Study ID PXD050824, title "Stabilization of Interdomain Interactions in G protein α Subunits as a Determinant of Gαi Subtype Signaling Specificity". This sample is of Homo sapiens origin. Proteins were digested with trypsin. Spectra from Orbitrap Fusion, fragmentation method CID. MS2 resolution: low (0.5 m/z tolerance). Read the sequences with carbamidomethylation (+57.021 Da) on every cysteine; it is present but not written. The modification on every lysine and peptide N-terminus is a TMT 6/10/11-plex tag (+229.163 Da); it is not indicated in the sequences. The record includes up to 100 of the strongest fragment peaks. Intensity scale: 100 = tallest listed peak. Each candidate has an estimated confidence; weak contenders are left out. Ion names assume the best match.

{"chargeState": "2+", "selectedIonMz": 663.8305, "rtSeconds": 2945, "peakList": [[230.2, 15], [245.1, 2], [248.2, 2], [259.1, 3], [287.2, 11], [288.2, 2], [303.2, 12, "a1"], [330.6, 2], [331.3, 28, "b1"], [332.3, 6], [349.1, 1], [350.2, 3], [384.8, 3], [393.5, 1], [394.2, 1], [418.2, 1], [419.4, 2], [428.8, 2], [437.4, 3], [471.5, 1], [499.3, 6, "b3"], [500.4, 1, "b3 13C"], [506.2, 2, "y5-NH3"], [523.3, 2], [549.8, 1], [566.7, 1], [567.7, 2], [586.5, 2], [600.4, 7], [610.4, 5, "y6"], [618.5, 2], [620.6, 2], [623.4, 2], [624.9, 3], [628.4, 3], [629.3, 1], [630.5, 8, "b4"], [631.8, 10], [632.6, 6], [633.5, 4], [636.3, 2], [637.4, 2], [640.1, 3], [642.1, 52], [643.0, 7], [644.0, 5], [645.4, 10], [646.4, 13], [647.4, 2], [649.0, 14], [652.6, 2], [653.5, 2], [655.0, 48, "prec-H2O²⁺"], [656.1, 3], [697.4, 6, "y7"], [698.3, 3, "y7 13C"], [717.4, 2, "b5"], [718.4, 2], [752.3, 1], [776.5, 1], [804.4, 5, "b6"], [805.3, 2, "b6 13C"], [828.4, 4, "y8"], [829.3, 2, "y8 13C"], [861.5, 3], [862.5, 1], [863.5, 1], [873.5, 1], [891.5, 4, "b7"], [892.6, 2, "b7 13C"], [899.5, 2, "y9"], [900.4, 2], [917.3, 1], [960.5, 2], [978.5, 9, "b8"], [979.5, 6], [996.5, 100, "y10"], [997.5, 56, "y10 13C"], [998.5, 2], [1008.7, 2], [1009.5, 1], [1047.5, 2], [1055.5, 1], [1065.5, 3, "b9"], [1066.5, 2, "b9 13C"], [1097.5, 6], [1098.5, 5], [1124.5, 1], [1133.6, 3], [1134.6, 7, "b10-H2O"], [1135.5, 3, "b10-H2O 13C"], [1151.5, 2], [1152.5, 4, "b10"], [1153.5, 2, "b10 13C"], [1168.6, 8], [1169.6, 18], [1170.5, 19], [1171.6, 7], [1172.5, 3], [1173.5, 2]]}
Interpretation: TPAMSSSSSSR
Confidence: high, 99%
Next best: none found
Modified residues: only the fixed ones
Error: +1.2 ppm
Explained intensity: 50%
Backbone bonds with an ion: 10 of 10
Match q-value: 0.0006
Source protein: Transcription factor E3 (TFE3, P19532)
Organism: Homo sapiens
Order not shown by the fragments: none